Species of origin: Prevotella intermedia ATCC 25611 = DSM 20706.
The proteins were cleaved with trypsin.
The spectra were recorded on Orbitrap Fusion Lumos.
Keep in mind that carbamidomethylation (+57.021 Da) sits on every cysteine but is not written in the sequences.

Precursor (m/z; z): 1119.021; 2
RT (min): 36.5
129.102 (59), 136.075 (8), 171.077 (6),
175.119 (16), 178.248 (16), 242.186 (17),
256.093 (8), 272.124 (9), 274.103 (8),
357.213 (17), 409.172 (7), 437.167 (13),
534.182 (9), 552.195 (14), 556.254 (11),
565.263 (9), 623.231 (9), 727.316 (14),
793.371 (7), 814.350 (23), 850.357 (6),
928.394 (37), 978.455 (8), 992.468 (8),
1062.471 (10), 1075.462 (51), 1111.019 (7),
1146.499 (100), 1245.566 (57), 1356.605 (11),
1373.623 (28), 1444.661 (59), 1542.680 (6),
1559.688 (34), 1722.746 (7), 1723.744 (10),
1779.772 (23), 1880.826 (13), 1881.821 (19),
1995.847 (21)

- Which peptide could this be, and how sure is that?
  LKN[+0.9840]TGYDAQVAFNSGNSMYR
Reliability: very strong

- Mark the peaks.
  [(1146.499, "y10"), (1444.661, "y13"), (1245.566, "y11"), (1075.462, "y9"), (928.394, "y8"), (1559.688, "y14"), (1373.623, "y12"), (814.350, "y7"), (1779.772, "y16"), (1995.847, "y18"), (1881.821, "y17 13C"), (242.186, "b2"), (357.213, "b3"), (175.119, "y1"), (727.316, "y6"), (1880.826, "y17"), (437.167, "N[+0.9840]TGY internal"), (1356.605, "y12-NH3"), (556.254, "y4"), (1723.744, "y15 13C"), (1062.471, "y19²⁺"), (992.468, "b9"), (136.075, "imm(Y)"), (256.093, "N[+0.9840]TG-H2O internal"), (274.103, "N[+0.9840]TG internal"), (793.371, "b7"), (1722.746, "y15")]

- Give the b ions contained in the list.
  b2, b3, b7 and b9.